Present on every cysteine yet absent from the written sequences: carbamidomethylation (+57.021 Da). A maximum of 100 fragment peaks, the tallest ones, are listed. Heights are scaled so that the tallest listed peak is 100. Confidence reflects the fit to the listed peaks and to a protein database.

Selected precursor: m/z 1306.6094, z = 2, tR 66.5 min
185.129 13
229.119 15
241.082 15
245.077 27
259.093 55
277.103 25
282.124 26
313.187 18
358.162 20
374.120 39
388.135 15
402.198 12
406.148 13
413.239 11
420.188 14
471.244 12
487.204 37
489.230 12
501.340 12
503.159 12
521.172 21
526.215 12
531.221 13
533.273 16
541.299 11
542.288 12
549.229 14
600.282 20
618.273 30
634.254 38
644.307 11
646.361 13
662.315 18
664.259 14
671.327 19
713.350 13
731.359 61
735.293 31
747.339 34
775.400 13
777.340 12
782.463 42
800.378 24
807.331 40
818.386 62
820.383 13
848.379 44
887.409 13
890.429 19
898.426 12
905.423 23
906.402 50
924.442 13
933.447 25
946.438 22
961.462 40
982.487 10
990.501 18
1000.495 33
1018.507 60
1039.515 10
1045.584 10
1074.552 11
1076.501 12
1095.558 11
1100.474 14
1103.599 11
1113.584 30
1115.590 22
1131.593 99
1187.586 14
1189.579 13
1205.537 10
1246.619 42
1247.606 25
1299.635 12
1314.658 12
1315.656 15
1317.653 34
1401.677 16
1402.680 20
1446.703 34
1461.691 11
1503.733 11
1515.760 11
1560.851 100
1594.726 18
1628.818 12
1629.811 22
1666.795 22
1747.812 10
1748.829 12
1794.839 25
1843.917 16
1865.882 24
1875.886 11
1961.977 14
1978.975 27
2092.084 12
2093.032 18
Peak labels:
| m/z | ion |
|---|---|
| 277.103 | y2 |
| 406.148 | y3 |
| 521.172 | y4 |
| 634.254 | y5 |
| 747.339 | y6 |
| 946.438 | y8 |
| 1594.726 | y14 |
| 402.198 | b4 |
| 489.230 | b5 |
| 618.273 | b6 |
| 731.359 | b7 |
| 818.386 | b8 |
| 905.423 | b9 |
| 1018.507 | b10 |
| 1131.593 | b11 |
| 1246.619 | b12 |
| 1317.653 | b13 |
| 1446.703 | b14 |
| 1503.733 | b15 |
| 1666.795 | b16 |
| 1794.839 | b17 |
| 1865.882 | b18 |
| 933.447 | b18 2+ |
| 1978.975 | b19 |
| 259.093 | y2-H2O |
| 388.135 | y3-H2O |
| 503.159 | y4-H2O |
| 713.350 | b7-H2O |
| 800.378 | b8-H2O |
| 887.409 | b9-H2O |
| 1000.495 | b10-H2O |
| 1113.584 | b11-H2O |
| 1299.635 | b13-H2O |
| 924.442 | b18-H2O 2+ |
| 990.501 | a10 |
| 1103.599 | a11 |
| 185.129 | internal AL |
| 229.119 | internal LN(+0.98) |
| 245.077 | internal DE |
| 313.187 | internal QAL |
| 358.162 | internal LDE |
| 374.120 | internal DEE |
| 413.239 | internal LLN(+0.98)A |
| 420.188 | internal GYQA |
| 471.244 | internal LLDE |
| 487.204 | internal LDEE |
| 1247.606 | b12 13C |
Sequence: ASDKSELSSLLN(+0.98)AEGYQALLDEEE
Assignment confidence: almost certain, 99%
Next best: none close
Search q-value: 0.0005 | Measured neutral mass: 2611.204 Da | Residues whose order the peaks leave open: A1-K4

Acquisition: Species sampled: Photorhabdus laumondii. Proteins were digested with trypsin. Instrument of acquisition: Q Exactive.